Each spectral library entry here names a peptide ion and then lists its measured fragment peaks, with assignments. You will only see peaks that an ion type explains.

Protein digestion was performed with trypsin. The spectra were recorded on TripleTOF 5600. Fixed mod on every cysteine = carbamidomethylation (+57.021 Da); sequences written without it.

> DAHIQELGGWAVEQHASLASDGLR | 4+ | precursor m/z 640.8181
110.070 [49%] [imm. H]  159.091 [68%] [imm. W]  175.119 [11%] [y1]  209.104 [13%] [int AH]  296.133 [9%] [a3]  301.127 [20%] [int GGW]  306.119 [19%] [b3-H2O]  315.143 [10%] [int GWA]  324.131 [91%] [b3]  345.224 [81%] [y3]
372.164 [19%] [int GGWA]  437.213 [39%] [b4]  460.249 [12%] [y4]  494.237 [12%] [int VEQH]  513.764 [8%] [y10++]  537.279 [17%] [a5]  547.283 [38%] [y5]  565.272 [69%] [b5]  569.283 [9%] [y11-NH3++]  618.321 [57%] [y6]
633.319 [16%] [y12-H2O++]  683.332 [8%] [y13-NH3++]  694.313 [100%] [b6]  727.376 [78%] [y14++]  731.402 [20%] [y7]  789.385 [8%] [b7-H2O]  807.402 [35%] [b7]  818.435 [66%] [y8]  864.421 [28%] [b8]  877.431 [42%] [y17++]
889.471 [71%] [y9]  903.419 [11%] [b9-H2O]  921.445 [64%] [b9]  1026.526 [43%] [y10]  1107.521 [14%] [b10]  1154.583 [13%] [y11]  1178.556 [11%] [b11]  1382.705 [52%] [y13]  1639.833 [12%] [y15]  1696.839 [15%] [y16]
Posterior probability: 0.99

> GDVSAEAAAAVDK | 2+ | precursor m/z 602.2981
130.088 [9%] [y1-NH3]  143.083 [5%] [int AA]  159.075 [7%] [int SA]  187.109 [8%] [int VS]  254.111 [5%] [b3-H2O]  262.140 [20%] [y2]  272.127 [18%] [b3]  288.121 [5%] [int SAE]  341.140 [8%] [b4-H2O]  359.157 [15%] [b4]
361.211 [15%] [y3]  402.196 [6%] [a5]  412.184 [15%] [b5-H2O]  430.193 [11%] [b5]  432.251 [15%] [y4]  503.282 [14%] [y5]  559.241 [9%] [b6]  574.315 [24%] [y6]  630.274 [8%] [b7]  645.355 [40%] [y7]
701.305 [6%] [b8]  756.381 [5%] [y8-H2O]  772.353 [5%] [b9]  774.399 [66%] [y8]  843.381 [6%] [b10]  845.438 [36%] [y9]  914.461 [6%] [y10-H2O]  932.467 [100%] [y10]
Posterior probability: 0.99

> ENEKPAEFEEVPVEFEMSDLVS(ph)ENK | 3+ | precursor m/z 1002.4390
261.153 [4%] [y2]  326.169 [7%] [int EVP]  390.201 [3%] [y3]  406.163 [5%] [int EFE]  459.221 [5%] [y4-H3PO4]  557.202 [20%] [y4]  558.287 [5%] [y5-H3PO4]  651.312 [4%] [b6-H2O]  651.800 [6%] [b11++]  656.264 [4%] [y5]
671.378 [4%] [y6-H3PO4]  733.320 [3%] [int PVEFEM]  769.355 [4%] [y6]  786.412 [5%] [y7-H3PO4]  798.362 [4%] [b7]  814.389 [4%] [b14++]  852.370 [19%] [y14++]  873.422 [5%] [y8-H3PO4]  884.379 [5%] [y7]  927.409 [6%] [b8-H2O]
945.419 [5%] [b8]  969.771 [9%] [prec-H3PO4+++]  971.416 [12%] [y8]  996.445 [4%] [prec-H2O+++]  1056.455 [3%] [b9-H2O]  1061.481 [3%] [b18++]  1074.471 [5%] [b9]  1102.452 [15%] [y9]  1185.490 [4%] [b10-H2O]  1203.511 [15%] [b10]
1213.478 [4%] [y10-H2O]  1225.076 [5%] [b21++]  1280.587 [8%] [y11-H3PO4]  1284.569 [5%] [b11-H2O]  1302.584 [49%] [b11]  1378.561 [7%] [y11]  1409.615 [8%] [y12-H3PO4]  1507.589 [4%] [y12]  1605.736 [9%] [y14-H3PO4]  1606.657 [3%] [y13]
1703.719 [29%] [y14]  1903.864 [6%] [b16]  2034.936 [5%] [b17]  3005.317 [100%] [prec]
Posterior probability: 0.99

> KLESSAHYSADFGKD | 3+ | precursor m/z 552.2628
110.072 [100%] [imm. H]  136.075 [52%] [imm. Y]  319.159 [29%] [y3]  502.239 [16%] [b9++]  595.281 [45%] [b11++]  616.336 [23%] [b6]  652.283 [24%] [y6]  697.320 [16%] [b13++]  707.305 [23%] [y13++]  753.397 [38%] [b7]
902.395 [16%] [y8]  1039.469 [11%] [y9]  1189.530 [13%] [b11]  1526.673 [26%] [y14]
Posterior probability: 0.99

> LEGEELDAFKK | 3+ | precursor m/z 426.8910
102.055 [73%] [imm. E]  120.081 [52%] [imm. F]  129.101 [100%] [y1-H2O]  130.085 [12%] [y1-NH3]  147.113 [23%] [y1]  159.075 [29%] [int EG-CO]  187.071 [49%] [int EG]  215.139 [60%] [a2]  225.124 [16%] [b2-H2O]  229.117 [20%] [int LD]
243.133 [30%] [b2]  257.197 [12%] [y2-H2O]  275.207 [37%] [y2]  276.171 [36%] [int FK]  298.102 [31%] [int EGE-H2O]  300.154 [52%] [b3]  316.115 [26%] [int EGE]  422.279 [26%] [y3]  429.192 [18%] [b4]  481.256 [14%] [y8-H2O++]
493.309 [40%] [y4]  518.769 [34%] [y9++]  574.282 [10%] [y10-H2O++]  590.341 [4%] [y5-H2O]  608.337 [66%] [y5]  721.423 [49%] [y6]  832.447 [12%] [y7-H2O]  833.425 [4%] [y7-NH3]  850.455 [39%] [y7]  1036.550 [4%] [y9]
1165.588 [5%] [y10]
Posterior probability: 0.99